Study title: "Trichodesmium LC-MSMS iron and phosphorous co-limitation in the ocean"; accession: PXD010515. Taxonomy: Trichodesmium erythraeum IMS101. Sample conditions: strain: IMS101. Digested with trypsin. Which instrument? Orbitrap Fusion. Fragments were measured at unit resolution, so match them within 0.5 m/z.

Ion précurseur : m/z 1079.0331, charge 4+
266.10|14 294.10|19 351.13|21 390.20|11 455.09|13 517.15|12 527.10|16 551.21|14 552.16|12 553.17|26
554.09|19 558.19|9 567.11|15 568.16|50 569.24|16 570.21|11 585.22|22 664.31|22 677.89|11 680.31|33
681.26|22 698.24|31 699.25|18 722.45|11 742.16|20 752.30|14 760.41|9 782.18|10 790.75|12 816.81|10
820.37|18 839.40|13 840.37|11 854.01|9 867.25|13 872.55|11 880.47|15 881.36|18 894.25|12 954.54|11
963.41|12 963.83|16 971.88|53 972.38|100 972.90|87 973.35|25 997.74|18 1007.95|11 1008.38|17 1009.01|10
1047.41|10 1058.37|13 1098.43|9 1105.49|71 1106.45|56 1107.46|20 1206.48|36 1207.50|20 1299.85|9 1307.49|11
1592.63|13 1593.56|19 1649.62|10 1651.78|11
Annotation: y(4) at 551.21, y(7) +ETV at 880.47, y(8) +Q at 1008.38, y(9) +P at 1105.49, y(9)^2 at 553.17, y(10) +T at 1206.48, y(11) +T at 1307.49, y(14) +PST at 1592.63, y(15) +G at 1649.62, y(18)^2 +PPV at 972.38, b(5) at 585.22, b(6) +I at 698.24, b(4)-NH3 at 455.09, b(5)-H2O at 567.11, b(5)-NH3 at 568.16, b(6)-H2O at 680.31, b(5)-NH3 M+1 at 569.24, b(6) M+1 at 699.25, y(9) M+1 at 1106.45, y(10) M+1 at 1207.50
Proposed sequence: QQTNIIPQTAESQTN(deam)SVEETVAPPVGPSTTTPQETVTQFR (uncertain, 50%); or QQTNIIPQTAESQ(deam)TNSVEETVAPPVGPSTTTPQETVTQFR (outside chance, 10%); or QQTNIIPQ(deam)TAESQTNSVEETVAPPVGPSTTTPQETVTQFR (outside chance, 10%); or QQTNIIPQTAESQTNSVEETVAPPVGPSTTTPQETVTQFR as its M+1 isotope (outside chance, 10%)